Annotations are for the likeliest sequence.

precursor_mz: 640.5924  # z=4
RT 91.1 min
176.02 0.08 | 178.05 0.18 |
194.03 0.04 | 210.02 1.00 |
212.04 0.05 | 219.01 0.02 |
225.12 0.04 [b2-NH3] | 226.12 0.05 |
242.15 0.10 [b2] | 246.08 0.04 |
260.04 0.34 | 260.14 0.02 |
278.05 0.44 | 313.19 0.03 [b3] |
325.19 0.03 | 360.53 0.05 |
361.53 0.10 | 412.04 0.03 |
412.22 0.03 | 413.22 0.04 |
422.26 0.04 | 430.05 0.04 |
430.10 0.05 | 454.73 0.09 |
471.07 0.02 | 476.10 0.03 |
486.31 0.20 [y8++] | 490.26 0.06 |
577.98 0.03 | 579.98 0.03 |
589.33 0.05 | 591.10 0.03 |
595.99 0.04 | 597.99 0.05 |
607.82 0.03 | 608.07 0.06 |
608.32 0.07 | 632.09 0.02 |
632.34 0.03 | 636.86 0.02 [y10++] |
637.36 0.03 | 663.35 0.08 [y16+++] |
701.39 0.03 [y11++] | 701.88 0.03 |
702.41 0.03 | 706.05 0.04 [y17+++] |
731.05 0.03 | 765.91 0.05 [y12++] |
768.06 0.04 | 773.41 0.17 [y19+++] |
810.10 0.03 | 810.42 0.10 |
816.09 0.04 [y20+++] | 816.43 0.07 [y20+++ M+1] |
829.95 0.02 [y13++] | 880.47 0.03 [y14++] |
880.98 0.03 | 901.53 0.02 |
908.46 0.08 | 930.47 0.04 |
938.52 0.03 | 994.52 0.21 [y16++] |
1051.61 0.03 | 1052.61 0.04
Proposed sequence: IQAMKPMTKEEWDARQSIIRK
P(correct): 99%
Calculated mass: 2558.3461 Da
Backbone bonds with an ion: 11 of 20
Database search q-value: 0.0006
Precursor neutral mass: 2558.340 Da

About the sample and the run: Organisms in this study: Homo sapiens and Mus musculus. The sample was digested using trypsin. Data were collected on Q Exactive.